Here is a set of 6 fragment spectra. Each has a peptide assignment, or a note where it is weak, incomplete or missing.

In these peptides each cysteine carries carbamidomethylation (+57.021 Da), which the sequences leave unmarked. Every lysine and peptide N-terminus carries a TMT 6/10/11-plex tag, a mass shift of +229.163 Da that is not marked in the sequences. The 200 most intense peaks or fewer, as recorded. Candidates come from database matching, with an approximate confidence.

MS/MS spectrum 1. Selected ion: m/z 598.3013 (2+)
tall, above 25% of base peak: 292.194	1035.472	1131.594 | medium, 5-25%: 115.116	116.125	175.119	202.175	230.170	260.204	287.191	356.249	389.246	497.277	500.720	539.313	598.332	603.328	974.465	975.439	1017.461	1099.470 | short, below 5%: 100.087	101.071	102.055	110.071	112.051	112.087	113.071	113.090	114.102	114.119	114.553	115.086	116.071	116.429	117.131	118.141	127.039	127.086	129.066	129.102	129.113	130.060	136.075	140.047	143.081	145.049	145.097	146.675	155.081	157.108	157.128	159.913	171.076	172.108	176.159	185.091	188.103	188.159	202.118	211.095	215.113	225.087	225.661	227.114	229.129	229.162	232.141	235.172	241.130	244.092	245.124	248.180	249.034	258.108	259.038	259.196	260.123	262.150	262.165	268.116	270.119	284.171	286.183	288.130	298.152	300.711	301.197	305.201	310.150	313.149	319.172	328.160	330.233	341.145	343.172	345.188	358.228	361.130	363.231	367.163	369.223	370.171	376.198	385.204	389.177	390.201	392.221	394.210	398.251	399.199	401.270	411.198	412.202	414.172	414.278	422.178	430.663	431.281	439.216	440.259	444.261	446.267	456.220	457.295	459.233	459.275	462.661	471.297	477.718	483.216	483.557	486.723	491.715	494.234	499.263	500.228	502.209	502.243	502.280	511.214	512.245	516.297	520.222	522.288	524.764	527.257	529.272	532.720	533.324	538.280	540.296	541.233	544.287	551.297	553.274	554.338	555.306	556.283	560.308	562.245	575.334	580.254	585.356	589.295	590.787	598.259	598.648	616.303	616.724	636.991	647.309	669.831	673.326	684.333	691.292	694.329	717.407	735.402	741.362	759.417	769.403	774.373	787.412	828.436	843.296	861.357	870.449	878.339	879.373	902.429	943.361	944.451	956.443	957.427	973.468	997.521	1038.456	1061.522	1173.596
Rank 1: GATGSPSM(ox)SR, good
Chemical formula: C44[13C]4H83N14[15N]O18S
Mass error: +1.2 ppm
Backbone bonds with an ion: 8 of 9
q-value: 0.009
Fragment assignments: 112.087 imm(R-NH3), 113.090 imm(R-NH3) M+1, 129.113 imm(R), 157.108 y1-H2O, 175.119 y1, 230.170 whole tag, 245.124 y2-NH3, 259.196 a1, 262.150 y2, 287.191 b1, 288.130 y5-H2O(2+), 330.233 a2, 345.188 y3-CH4SO, 358.228 b2, 431.281 a3, 459.275 b3, 516.297 b4, 529.272 y5-CH4SO, 575.334 a5, 589.295 prec-H2O(2+), 603.328 b5, 616.303 y6-CH4SO, 673.326 y7-CH4SO, 759.417 a7, 769.403 b7-H2O, 774.373 y8-CH4SO, 787.412 b7, 870.449 b8-CH4SO

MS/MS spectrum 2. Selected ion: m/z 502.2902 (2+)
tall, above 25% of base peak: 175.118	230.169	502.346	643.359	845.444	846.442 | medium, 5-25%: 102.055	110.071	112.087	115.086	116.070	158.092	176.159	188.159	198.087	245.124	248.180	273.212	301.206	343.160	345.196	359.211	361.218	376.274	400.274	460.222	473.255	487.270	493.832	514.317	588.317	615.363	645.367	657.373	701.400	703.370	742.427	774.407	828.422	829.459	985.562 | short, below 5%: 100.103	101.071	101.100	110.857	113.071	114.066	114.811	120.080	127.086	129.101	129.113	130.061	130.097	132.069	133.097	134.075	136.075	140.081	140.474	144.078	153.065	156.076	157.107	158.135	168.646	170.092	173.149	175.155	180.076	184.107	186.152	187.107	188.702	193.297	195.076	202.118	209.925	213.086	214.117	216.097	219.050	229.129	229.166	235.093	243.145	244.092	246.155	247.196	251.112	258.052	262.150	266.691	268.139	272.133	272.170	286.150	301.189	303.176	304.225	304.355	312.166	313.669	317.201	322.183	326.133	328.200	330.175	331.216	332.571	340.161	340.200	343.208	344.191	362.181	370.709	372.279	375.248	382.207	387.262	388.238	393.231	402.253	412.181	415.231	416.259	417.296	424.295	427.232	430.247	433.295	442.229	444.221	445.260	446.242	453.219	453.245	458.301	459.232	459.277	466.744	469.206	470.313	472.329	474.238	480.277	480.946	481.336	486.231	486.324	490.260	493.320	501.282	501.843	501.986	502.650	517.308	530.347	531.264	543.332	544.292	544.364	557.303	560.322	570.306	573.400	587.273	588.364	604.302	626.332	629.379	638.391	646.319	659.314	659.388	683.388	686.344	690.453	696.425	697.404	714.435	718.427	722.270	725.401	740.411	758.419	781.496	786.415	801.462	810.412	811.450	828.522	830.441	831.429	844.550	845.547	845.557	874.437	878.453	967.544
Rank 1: AVNEVSR, firm
Chemical formula: C39[13C]4H75N12[15N]O14
Mass error: -0.3 ppm
Backbone bonds with an ion: 6 of 6
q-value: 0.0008
Fragment assignments: 102.055 imm(E), 112.087 imm(R-NH3), 129.113 imm(R), 157.107 y1-H2O, 158.092 y1-NH3, 175.118 y1, 230.169 whole tag, 245.124 y2-NH3, 262.150 y2, 273.212 a1, 301.206 b1, 343.160 internal VNE, 343.208 y3-H2O, 344.191 y3-NH3, 361.218 y3, 372.279 a2, 400.274 b2, 442.229 internal VNEV, 486.324 a3, 490.260 y4, 514.317 b3, 587.273 y5-NH3, 604.302 y5, 615.363 a4, 626.332 b4-NH3, 643.359 b4, 686.344 y6-NH3, 703.370 y6, 714.435 a5, 725.401 b5-NH3, 742.427 b5, 801.462 a6, 811.450 b6-H2O, 829.459 b6

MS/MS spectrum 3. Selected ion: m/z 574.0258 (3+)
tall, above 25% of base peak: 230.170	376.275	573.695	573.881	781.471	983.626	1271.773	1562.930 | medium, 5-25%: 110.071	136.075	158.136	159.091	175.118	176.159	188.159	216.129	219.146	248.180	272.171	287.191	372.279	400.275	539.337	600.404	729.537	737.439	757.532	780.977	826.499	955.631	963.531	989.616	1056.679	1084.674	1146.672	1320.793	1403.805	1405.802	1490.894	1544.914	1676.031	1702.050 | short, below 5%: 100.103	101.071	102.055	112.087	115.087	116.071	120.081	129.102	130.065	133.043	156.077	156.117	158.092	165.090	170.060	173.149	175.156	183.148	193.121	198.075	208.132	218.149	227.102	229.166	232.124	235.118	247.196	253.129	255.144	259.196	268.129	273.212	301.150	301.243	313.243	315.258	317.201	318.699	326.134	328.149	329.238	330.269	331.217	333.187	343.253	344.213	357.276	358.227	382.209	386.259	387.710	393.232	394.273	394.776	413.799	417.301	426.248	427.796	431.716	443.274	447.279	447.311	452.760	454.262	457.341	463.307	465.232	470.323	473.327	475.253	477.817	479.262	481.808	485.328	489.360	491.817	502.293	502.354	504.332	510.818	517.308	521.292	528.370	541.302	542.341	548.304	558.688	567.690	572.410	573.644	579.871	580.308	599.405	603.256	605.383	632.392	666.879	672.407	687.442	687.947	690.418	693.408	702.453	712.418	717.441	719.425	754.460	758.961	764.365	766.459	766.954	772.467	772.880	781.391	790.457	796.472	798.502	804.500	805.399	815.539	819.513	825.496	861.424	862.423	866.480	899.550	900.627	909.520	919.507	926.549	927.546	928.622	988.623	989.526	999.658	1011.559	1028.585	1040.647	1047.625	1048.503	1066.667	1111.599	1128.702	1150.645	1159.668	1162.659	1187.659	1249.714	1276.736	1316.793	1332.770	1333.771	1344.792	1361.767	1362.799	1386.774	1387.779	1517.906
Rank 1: GIKPETPYK, firm
Chemical formula: C72[13C]12H137N14[15N]3O20
Mass error: +0.9 ppm
Backbone bonds with an ion: 8 of 8
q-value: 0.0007
Fragment assignments: 102.055 imm(E), 136.075 imm(Y), 230.170 whole tag, 259.196 a1, 287.191 b1, 318.699 y3(2+), 328.149 internal PET, 372.279 a2, 376.275 y1, 400.275 b2, 427.796 b4(2+), 539.337 y2, 717.441 y8(2+), 719.425 y4-H2O, 729.537 a3, 737.439 y4, 757.532 b3, 866.480 y5, 955.631 a5, 963.531 y6, 983.626 b5, 1056.679 a6, 1066.667 b6-H2O, 1084.674 b6, 1316.793 a8, 1320.793 y7, 1344.792 b8

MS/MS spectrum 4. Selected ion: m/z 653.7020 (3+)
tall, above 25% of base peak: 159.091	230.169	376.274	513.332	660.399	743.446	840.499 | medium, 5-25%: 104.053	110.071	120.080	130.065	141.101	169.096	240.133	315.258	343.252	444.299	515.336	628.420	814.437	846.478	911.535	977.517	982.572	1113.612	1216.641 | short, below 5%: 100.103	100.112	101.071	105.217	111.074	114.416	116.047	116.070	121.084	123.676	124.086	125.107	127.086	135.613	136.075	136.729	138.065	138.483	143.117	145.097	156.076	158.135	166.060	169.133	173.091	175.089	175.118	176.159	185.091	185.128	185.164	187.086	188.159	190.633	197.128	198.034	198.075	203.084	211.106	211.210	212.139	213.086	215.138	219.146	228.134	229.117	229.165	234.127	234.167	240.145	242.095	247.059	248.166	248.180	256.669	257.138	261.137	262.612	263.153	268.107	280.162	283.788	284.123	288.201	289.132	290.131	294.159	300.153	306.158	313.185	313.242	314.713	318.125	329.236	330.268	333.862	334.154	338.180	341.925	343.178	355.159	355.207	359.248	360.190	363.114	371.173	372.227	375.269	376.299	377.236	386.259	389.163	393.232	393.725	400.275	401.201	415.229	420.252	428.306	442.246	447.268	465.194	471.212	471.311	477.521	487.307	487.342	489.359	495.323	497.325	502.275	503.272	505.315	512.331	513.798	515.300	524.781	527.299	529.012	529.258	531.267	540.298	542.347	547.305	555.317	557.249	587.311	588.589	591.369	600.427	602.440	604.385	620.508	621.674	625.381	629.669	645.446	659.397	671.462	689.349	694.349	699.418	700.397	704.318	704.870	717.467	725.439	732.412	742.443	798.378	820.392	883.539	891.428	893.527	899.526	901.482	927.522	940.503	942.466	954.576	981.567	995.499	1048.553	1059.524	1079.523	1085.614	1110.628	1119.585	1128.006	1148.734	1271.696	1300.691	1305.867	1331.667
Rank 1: ITALDPAAMWFHK, firm
Chemical formula: C87[13C]8H145N19[15N]2O21S
Mass error: -0.6 ppm
Backbone bonds with an ion: 12 of 12
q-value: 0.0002
Fragment assignments: 104.053 imm(M), 110.071 imm(H), 111.074 imm(H) M+1, 120.080 imm(F), 121.084 imm(F) M+1, 141.101 internal PA-CO, 145.097 internal TA-CO, 159.091 imm(W), 169.096 internal PA, 173.091 internal TA, 175.089 internal AM-CO, 185.091 internal DP-CO, 185.128 internal AL, 203.084 internal AM, 213.086 internal DP, 229.117 internal LD, 230.169 whole tag, 240.133 internal PAA, 284.123 internal DPA, 290.131 internal MW-CO, 300.153 internal ALD, 306.158 internal WF-CO, 315.258 a1, 318.125 internal MW, 334.154 internal WF, 343.252 b1, 355.159 internal DPAA, 359.248 y1-NH3, 371.173 internal PAAM, 376.274 y1, 389.163 internal AMW, 401.201 internal TALD, 415.229 y4-NH3(2+), 444.299 b2, 465.194 internal MWF, 471.212 internal WFH, 487.342 a3, 495.323 y2-H2O, 497.325 b3-H2O, 513.332 y2, 515.336 b3, 524.781 y6(2+), 557.249 internal PAAMW, 600.427 a4, 628.420 b4, 660.399 y3, 704.318 internal PAAMWF, 725.439 b5-H2O, 743.446 b5, 840.499 b6, 846.478 y4, 883.539 a7, 893.527 b7-H2O, 911.535 b7, 954.576 a8, 977.517 y5, 982.572 b8, 1048.553 y6, 1085.614 a9, 1113.612 b9, 1119.585 y7, 1216.641 y8, 1331.667 y9

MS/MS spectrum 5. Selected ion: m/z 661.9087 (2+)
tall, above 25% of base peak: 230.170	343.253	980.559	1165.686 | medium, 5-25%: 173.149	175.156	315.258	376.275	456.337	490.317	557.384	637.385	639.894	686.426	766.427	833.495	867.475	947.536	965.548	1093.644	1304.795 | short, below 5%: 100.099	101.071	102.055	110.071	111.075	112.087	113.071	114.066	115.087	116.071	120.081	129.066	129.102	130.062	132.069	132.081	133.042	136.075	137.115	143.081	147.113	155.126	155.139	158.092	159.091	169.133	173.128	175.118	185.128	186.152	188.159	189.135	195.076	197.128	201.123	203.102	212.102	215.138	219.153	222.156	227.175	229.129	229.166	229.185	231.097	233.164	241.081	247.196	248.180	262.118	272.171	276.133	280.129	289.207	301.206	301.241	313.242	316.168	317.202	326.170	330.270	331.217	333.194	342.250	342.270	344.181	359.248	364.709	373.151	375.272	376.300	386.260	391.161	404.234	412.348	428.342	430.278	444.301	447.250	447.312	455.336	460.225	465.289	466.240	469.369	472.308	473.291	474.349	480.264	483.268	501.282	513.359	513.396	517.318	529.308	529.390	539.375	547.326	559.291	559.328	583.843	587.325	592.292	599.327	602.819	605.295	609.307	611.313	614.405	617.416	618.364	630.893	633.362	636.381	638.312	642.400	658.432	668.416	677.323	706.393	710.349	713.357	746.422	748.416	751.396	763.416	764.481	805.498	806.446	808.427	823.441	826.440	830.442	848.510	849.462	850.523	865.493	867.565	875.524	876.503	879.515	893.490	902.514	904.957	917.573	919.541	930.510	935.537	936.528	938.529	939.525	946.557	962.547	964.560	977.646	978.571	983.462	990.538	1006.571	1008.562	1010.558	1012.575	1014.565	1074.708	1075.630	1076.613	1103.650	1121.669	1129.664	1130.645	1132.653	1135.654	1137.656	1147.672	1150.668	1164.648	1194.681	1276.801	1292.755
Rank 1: ITDFGLAK, tentative; alternatively LTDFGIAK, speculative
Fragment assignments for the leading candidate: 120.081 imm(F), 230.170 whole tag, 315.258 a1, 343.253 b1, 359.248 y1-NH3, 376.275 y1, 444.301 b2, 447.312 y2, 559.328 b3, 617.416 y4, 706.393 b4, 763.416 b5, 764.481 y5, 848.510 a6, 876.503 b6, 879.515 y6, 919.541 a7, 947.536 b7, 962.547 y7-H2O, 980.559 y7

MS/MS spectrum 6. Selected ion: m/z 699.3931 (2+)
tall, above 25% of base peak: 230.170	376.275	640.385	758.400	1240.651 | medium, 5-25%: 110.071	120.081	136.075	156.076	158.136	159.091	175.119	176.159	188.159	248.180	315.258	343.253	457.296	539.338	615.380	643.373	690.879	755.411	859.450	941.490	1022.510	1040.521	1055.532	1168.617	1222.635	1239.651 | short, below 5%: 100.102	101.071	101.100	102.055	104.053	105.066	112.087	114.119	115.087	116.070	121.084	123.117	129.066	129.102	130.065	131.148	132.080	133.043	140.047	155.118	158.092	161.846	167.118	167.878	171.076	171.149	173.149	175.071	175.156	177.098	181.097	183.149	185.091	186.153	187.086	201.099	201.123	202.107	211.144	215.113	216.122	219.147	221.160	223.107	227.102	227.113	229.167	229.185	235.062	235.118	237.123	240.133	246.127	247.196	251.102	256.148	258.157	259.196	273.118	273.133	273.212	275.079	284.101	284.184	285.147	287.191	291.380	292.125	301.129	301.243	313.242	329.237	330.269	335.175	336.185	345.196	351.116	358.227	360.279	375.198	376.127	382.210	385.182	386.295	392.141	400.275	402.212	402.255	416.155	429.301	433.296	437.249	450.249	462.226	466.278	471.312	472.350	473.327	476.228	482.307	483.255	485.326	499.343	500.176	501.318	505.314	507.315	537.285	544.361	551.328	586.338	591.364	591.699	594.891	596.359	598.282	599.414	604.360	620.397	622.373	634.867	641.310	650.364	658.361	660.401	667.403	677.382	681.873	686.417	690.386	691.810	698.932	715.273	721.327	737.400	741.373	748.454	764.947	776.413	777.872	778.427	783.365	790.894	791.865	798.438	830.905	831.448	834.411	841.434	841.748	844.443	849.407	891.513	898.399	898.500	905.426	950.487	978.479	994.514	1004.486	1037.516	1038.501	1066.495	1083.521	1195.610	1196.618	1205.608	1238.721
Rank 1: LNWDTYK, firm
Chemical formula: C60[13C]8H102N12[15N]2O17
Mass error: -2.9 ppm
Backbone bonds with an ion: 6 of 6
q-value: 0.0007
Fragment assignments: 131.148 reporter, 136.075 imm(Y), 159.091 imm(W), 230.170 whole tag, 273.133 internal NW-CO, 301.129 internal NW, 315.258 a1, 343.253 b1, 376.275 y1, 416.155 internal NWD, 429.301 a2, 457.296 b2, 539.338 y2, 615.380 a3, 622.373 y3-H2O, 640.385 y3, 643.373 b3, 690.386 prec-H2O(2+), 690.879 prec-NH3(2+), 737.400 y4-H2O, 741.373 b4-NH3, 755.411 y4, 758.400 b4, 831.448 a5, 841.434 b5-H2O, 859.450 b5, 941.490 y5, 994.514 a6, 1022.510 b6, 1037.516 y6-H2O, 1038.501 y6-NH3, 1055.532 y6

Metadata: Species sampled: Nematostella vectensis. Proteolysis was carried out with trypsin. The peptides were measured on Q Exactive.